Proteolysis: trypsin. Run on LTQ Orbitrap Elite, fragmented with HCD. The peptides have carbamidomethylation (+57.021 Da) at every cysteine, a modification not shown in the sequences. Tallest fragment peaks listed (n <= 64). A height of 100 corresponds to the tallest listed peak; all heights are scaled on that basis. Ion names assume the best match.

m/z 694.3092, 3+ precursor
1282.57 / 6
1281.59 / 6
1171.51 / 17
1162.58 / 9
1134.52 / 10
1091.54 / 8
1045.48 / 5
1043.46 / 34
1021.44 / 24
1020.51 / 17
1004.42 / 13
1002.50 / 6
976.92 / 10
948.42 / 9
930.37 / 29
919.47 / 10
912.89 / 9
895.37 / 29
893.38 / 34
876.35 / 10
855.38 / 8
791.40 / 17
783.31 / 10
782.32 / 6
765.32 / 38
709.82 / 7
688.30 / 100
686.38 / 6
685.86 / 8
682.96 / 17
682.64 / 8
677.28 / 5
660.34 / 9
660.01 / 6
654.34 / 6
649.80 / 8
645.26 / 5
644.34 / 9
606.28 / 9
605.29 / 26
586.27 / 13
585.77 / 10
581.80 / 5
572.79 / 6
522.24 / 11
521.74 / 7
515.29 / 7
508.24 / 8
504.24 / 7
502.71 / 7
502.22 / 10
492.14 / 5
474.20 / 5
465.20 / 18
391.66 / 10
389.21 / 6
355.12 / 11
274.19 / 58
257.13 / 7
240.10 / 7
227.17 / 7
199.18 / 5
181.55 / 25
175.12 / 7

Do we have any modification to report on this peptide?
No, none to report.

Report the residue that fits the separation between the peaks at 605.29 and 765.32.
For a gap of 160.03, the match is cysteine (C) with carbamidomethylation, with residue mass 160.03.

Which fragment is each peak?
{"y1": 175.12, "y2": 274.19, "y3": 389.21, "y4": 504.24, "y5": 605.29, "y6": 765.32, "y7": 893.38, "y8": 1021.44, "y9": 1134.52, "y10": 1281.59, "y11++": 709.82, "y13++": 855.38, "y14++": 912.89, "y15++": 948.42, "y16++": 976.92, "b3": 257.13, "b8++": 474.20, "y7-NH3": 876.35, "y8-NH3": 1004.42, "y8-H2O++": 502.22, "y8-NH3++": 502.71, "b3-NH3": 240.10, "b4-NH3": 355.12, "b6-H2O": 645.26, "b7-H2O": 782.32, "b7-NH3": 783.31, "b7-H2O++": 391.66, "b8-NH3": 930.37, "b8-H2O++": 465.20, "b9-NH3": 1043.46, "b9-H2O++": 521.74, "b9-NH3++": 522.24, "b10-NH3": 1171.51, "b10-H2O++": 585.77, "b10-NH3++": 586.27, "b11-H2O++": 649.80, "b15-H2O++": 895.37, "parent-H2O+++": 688.30, "internal CTDD": 492.14}

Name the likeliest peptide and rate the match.
QGADYQHFIQQCTDDVR, confident

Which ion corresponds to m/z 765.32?
The peak at m/z 765.32 belongs to y6, i.e. the last 6 residues (CTDDVR), charge 1+.

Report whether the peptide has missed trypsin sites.
No.

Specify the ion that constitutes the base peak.
The ion at m/z 688.30 is parent-H2O+++, corresponding to the whole peptide after loss of water.

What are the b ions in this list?
b3 and b8.